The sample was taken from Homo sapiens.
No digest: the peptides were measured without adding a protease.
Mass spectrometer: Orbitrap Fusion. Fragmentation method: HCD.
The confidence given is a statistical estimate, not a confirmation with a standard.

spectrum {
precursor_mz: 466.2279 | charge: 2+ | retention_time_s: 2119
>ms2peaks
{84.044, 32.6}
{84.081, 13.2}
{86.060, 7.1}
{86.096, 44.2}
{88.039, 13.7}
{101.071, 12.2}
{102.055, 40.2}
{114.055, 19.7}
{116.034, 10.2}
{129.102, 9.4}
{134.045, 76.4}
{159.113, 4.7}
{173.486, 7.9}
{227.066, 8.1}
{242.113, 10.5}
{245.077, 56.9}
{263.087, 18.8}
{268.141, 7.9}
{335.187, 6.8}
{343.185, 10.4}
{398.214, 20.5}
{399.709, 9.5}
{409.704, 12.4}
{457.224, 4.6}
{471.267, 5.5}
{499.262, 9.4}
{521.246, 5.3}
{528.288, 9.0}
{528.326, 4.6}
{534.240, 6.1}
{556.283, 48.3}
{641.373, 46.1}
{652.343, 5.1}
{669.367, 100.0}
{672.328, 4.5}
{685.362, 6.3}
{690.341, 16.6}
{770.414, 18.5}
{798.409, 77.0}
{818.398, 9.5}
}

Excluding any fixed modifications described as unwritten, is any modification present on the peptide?
Yes, this peptide carries acetylation on the N-terminus.

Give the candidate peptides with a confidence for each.
[Acetyl]-AQRTGLED - 99%

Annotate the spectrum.
669.367 = b6, 798.409 = b7, 134.045 = y1, 245.077 = y2-H2O, 556.283 = b5, 641.373 = a6, 86.096 = imm(L/I), 102.055 = imm(E), 84.044 = imm(E-H2O), 398.214 = b3, 114.055 = b1, 263.087 = y2, 770.414 = a7, 690.341 = y6, 88.039 = imm(D), 409.704 = y7(2+), 101.071 = imm(Q), 242.113 = b2, 116.034 = y1-H2O, 399.709 = b7(2+), 818.398 = y7, 499.262 = b4, 528.288 = a5, 86.060 = a1, 335.187 = b6(2+), 534.240 = y5, 471.267 = a4, 652.343 = b6-NH3, 457.224 = precursor-H2O(2+), 672.328 = y6-H2O

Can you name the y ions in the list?
y1, y2, y5, y6 and y7.

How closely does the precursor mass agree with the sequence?
Calculated m/z 466.2276 implies an error of +0.6 ppm.

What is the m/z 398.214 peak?
Assignment for m/z 398.214: b3, i.e. the first 3 residues (AQR), charge 1+.

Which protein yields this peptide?
Myosin-10 (MYH10, P35580), residues 2 to 9.